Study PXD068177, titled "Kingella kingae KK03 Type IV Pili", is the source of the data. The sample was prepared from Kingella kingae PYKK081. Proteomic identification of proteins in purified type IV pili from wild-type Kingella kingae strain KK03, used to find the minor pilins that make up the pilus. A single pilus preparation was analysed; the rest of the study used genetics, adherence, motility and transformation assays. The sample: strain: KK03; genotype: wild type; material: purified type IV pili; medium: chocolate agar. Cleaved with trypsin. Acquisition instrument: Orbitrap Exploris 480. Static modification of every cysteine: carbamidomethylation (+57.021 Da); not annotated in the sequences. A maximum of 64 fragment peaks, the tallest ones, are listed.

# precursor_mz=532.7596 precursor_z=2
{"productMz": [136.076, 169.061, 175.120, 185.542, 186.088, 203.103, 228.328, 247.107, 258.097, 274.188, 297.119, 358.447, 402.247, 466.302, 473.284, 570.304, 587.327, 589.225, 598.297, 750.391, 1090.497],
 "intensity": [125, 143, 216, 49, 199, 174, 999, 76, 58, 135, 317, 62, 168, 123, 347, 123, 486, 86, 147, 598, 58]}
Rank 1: EGQYNAQVR
Reliability: 0.99
Not ruled out: nothing close
PTMs: none
Precursor mass error: -0.0 ppm
Matched intensity: 61%
Bonds covered: 6 of 8
Source protein: Type IV pilus biogenesis and competence protein pilQ (pilQ, A0AAX2J4L8)
Species: Kingella kingae
Matched peaks: 175.12 -> y1, 274.19 -> y2, 402.25 -> y3, 473.28 -> y4, 587.33 -> y5, 750.39 -> y6, 570.30 -> y5-NH3, 169.06 -> b2-H2O, 297.12 -> b3-H2O, 186.09 -> int. GQ, 136.08 -> imm. Y